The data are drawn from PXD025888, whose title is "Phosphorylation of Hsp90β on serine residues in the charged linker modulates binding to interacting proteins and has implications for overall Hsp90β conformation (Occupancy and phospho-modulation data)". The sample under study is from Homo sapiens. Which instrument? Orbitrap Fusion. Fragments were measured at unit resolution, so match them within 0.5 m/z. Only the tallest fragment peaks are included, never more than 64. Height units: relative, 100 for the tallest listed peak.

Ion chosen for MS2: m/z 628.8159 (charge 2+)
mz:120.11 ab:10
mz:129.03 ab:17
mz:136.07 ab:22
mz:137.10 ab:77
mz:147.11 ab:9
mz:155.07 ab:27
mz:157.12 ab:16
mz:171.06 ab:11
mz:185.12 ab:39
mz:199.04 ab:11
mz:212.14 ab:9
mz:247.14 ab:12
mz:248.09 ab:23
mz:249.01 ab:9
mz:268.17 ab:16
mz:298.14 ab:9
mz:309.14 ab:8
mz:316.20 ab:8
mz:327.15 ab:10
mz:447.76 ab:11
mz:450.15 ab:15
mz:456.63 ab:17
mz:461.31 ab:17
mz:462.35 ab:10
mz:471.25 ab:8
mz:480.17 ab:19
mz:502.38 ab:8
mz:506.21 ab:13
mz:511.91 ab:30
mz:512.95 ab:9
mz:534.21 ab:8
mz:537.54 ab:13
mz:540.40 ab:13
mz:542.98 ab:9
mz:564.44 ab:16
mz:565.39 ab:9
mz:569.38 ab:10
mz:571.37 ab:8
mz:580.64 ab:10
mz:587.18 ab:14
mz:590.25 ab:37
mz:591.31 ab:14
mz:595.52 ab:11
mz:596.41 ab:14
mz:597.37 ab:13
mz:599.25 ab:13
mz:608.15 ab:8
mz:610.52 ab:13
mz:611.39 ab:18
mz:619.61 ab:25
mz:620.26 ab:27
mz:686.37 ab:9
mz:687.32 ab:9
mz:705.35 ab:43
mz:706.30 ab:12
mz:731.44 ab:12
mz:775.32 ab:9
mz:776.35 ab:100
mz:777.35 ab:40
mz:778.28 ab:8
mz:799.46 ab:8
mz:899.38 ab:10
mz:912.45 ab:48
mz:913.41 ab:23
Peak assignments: 185.12 [y1]; 298.14 [y2]; 461.31 [y3]; 590.25 [y4]; 705.35 [y5]; 776.35 [y6]; 912.45 [y7]; 564.44 [y9^2]; 687.32 [y5-H2O]; 511.91 [y8-H2O^2]; 199.04 [b2-H2O]; 327.15 [b3-H2O]; 534.21 [b5-H2O]; 136.07 [Imm-Y]; 591.31 [y4 13C]; 706.30 [y5 13C]; 777.35 [y6 13C]; 913.41 [y7 13C]
Likeliest peptide: ESQK(+8.01)ADEYLR(+10.01), probability 99%
Mods: a heavy SILAC label on K4 and a heavy SILAC label on R10
Formula: C40[13C]12H83N9[15N]6O20
Calculated mass: 1255.6163 Da
Precursor mass error: +0.7 ppm
Share of listed intensity explained: 43%
Cleavages seen: 8 of 9
From protein: Vacuolar protein sorting-associated protein 16 homolog (VPS16, Q9H269)
Organism: Homo sapiens
Precursor neutral mass: 1255.617 Da